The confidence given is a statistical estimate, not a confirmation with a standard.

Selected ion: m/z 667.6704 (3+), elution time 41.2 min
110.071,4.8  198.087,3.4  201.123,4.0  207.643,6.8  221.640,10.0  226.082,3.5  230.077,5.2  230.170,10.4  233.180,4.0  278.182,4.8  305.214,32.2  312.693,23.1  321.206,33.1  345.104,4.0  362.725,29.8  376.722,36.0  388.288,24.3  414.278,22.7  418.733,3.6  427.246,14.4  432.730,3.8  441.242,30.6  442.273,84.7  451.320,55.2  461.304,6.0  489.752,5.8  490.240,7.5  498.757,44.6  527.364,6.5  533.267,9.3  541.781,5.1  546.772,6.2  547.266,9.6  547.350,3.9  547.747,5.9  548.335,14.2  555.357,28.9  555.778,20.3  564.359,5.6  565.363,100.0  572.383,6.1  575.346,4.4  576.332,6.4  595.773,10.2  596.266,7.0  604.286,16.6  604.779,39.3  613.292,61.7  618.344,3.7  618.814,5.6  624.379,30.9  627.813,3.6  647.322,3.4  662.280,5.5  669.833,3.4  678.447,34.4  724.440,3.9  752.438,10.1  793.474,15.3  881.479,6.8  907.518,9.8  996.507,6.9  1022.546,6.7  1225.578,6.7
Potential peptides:
#1 (tmtpro)-HLS(ph)QEDNDLNK(tmtpro) - 0.99
Modified residues: a TMTpro tag on the N-terminus, phosphorylation on S3 and a TMTpro tag on K11
Formula: C69[13C]14H136N19[15N]4O31P
Error: +1.6 ppm
Explained intensity: 71%
Source protein: Coiled-coil domain-containing protein 82 (CCDC82, Q8N4S0)
Species: Homo sapiens
Neutral mass: 1999.989 Da
Order not fixed by the main ion series: S3-E5
Marked peaks: 451.320 [y1], 565.363 [y2], 678.447 [y3], 793.474 [y4], 907.518 [y5], 1022.546 [y6], 442.273 [b1], 221.640 [b1^2+], 555.357 [b2], 278.182 [b2^2+], 547.747 [b6^2+], 662.280 [b8^2+], 547.350 [y2-H2O], 548.335 [y2-NH3], 624.379 [b3-H3PO4], 312.693 [b3-H3PO4^2+], 752.438 [b4-H3PO4], 376.722 [b4-H3PO4^2+], 881.479 [b5-H3PO4], 441.242 [b5-H3PO4^2+], 996.507 [b6-H3PO4], 498.757 [b6-H3PO4^2+], 555.778 [b7-H3PO4^2+], 1225.578 [b8-H3PO4], 613.292 [b8-H3PO4^2+], 669.833 [b9-H3PO4^2+], 414.278 [a1], 527.364 [a2], 230.077 [internal-DN], 345.104 [internal-DND], 110.071 [Imm-H], 305.214 [intact tag]

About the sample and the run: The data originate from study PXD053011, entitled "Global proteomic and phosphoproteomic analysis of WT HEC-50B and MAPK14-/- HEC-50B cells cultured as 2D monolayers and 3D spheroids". Species sampled: Homo sapiens. The sample: strain: HEC-50B; material: cells; time: 12 days culture; extract: phosphopeptides (Fe-NTA enrichment); mixed conditions: wild type and MAPK14 knockout, 2D monolayer and 3D spheroid; fraction: 2. The proteins were cleaved with trypsin. Mass spectrometer Orbitrap Exploris 480, fragmentation HCD.